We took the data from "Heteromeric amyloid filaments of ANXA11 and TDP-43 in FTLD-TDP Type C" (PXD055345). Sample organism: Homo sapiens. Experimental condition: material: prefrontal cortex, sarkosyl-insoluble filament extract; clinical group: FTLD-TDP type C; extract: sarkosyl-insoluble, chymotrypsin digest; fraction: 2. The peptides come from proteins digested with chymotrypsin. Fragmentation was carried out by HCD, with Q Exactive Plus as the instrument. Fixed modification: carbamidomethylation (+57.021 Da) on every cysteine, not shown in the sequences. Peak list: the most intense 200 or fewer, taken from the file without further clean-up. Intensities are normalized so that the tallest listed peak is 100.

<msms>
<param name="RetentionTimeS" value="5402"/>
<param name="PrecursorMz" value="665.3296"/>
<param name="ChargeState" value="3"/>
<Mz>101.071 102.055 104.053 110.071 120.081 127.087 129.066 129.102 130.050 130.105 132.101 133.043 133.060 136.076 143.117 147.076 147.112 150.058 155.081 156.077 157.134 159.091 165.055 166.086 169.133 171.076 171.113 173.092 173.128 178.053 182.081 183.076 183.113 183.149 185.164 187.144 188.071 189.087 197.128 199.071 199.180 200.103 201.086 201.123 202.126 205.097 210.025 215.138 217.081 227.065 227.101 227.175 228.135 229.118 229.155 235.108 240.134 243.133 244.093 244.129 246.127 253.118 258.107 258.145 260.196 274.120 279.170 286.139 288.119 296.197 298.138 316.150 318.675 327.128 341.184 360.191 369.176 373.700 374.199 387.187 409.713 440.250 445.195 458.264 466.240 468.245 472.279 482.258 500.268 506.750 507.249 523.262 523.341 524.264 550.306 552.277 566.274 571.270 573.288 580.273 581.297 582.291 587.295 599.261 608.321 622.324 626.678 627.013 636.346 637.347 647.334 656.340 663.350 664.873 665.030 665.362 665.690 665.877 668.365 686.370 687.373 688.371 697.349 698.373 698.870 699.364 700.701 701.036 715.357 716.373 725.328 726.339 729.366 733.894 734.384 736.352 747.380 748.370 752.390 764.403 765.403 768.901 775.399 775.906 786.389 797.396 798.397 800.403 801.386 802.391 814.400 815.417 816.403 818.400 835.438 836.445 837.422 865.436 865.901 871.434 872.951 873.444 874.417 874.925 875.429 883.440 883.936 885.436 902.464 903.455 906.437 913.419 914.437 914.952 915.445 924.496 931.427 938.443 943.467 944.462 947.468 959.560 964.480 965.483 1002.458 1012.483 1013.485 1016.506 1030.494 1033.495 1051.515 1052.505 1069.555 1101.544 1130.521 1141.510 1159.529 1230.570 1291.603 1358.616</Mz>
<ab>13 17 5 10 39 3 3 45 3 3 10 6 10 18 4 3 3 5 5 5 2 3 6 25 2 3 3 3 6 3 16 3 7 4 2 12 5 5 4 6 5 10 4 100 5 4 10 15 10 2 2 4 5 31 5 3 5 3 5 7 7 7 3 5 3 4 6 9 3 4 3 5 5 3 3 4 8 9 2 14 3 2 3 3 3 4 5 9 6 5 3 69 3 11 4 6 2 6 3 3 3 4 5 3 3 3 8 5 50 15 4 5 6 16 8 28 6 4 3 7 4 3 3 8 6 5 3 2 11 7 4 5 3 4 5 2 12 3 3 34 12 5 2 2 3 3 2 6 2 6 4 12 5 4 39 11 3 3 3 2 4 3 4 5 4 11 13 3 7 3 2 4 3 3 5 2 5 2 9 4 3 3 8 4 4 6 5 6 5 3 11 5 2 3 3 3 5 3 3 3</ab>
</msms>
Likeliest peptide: DLSEKLEQSEAQLGRGSF
Match probability: 0.99
Modifications: none | Calculated mass: 1992.9752 Da | Precursor mass error: -4.1 ppm | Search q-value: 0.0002 | Protein: COP9 signalosome complex subunit 5 (COPS5, Q92905) | Organism: Homo sapiens | Precursor neutral mass: 1992.967 Da
Labelled peaks: immonium Q (101.071), immonium E (102.055), immonium F (120.081), internal LG-CO (143.117), y1 (166.086), internal LG (171.113), internal EA-CO (173.092), internal EA-H2O (183.076), internal SE-CO (189.087), internal SE-H2O (199.071), internal AQ (200.103), internal EA (201.086), a2 (201.123), a2 iso1 (202.126), internal LE-CO (215.138), internal SE (217.081), b2 (229.118), y2-H2O (235.108), internal EK-H2O (240.134), internal LE (243.133), y2 (253.118), internal EQ (258.107), internal EK (258.145), internal SEA (288.119), b3-H2O (298.138), b3 (316.150), y6++ (318.675), y7-H2O++ (373.700), y7-H2O++ iso1 (374.199), y8-NH3++ (409.713), b4 (445.195), y4 (466.240), internal EKLE (500.268), b9-H2O++ (506.750), b9-H2O++ iso1 (507.249), y5 (523.262), y5 iso1 (524.264), b10-H2O++ (571.270), b5 (573.288), b10++ (580.273), y6 (636.346), y6 iso1 (637.347), b6-H2O (668.365), b6 (686.370), b6 iso1 (687.373), b6 iso2 (688.371), y7-NH3 (747.380), y7 (764.403), y7 iso1 (765.403), y14++ (775.399), y14++ iso1 (775.906), b7-H2O (797.396), b7-H2O iso1 (798.397), b7 (815.417), y8 (835.438), y8 iso1 (836.445), b16++ (871.434), y16++ (883.440), y16++ iso1 (883.936), b17-NH3++ (906.437), b17++ (914.952), b8 (943.467), b8 iso1 (944.462), y9-NH3 (947.468), y9 (964.480), y9 iso1 (965.483), b9-H2O (1012.483), b9-H2O iso1 (1013.485), b9 (1030.494), y10-H2O (1033.495), y10 (1051.515), b10 (1159.529), b11 (1230.570), y12-NH3 (1291.603)